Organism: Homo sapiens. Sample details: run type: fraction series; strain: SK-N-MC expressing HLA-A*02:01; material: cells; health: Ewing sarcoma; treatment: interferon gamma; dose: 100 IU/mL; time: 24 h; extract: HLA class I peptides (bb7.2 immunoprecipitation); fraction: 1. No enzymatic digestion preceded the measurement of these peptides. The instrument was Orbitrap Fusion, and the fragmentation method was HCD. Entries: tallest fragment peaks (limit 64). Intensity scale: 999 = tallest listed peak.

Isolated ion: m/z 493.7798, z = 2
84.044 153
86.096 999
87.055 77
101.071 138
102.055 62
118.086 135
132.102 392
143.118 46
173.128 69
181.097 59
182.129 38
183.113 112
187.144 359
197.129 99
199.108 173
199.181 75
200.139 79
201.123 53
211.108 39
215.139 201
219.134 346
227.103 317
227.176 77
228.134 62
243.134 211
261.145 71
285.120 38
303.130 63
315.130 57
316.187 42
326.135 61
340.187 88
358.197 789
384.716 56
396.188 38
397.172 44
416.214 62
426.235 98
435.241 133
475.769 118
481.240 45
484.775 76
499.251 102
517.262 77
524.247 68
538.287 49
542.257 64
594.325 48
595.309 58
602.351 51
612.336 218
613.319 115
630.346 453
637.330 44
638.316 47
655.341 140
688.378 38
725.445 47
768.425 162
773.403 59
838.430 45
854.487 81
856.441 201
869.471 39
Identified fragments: y1 118.086 | y2 219.134 | b2 228.134 | b5 542.257 | b6 655.341 | b7 768.425 | b8 869.471 | y2-H2O 201.123 | b2-NH3 211.108 | b3-NH3 326.135 | b4-H2O 396.188 | b4-NH3 397.172 | b5-H2O 524.247 | b6-H2O 637.330 | b6-NH3 638.316 | a1 101.071 | a2 200.139 | precursor-H2O++ 484.775 | DAQ internal 315.130 | imm Q-NH3 84.044 | imm L/I 86.096
Ranked matches:
- QVDAQLLTV, 99%
PTMs: none
Theoretical neutral mass: 985.5444 Da
Precursor error: +0.6 ppm
Explained intensity: 34%
Measured neutral mass: 985.545 Da
Order not shown by the fragments: Q1-V2, D3-Q5
Likely co-fragmented peptide: TLTSNIPEI (2+), giving y1 132.102 | b2 215.139 | y2 261.145 | b3 316.187 | y3 358.197 | b5 517.262 | b6 630.346 | y7 773.403 | b8 856.441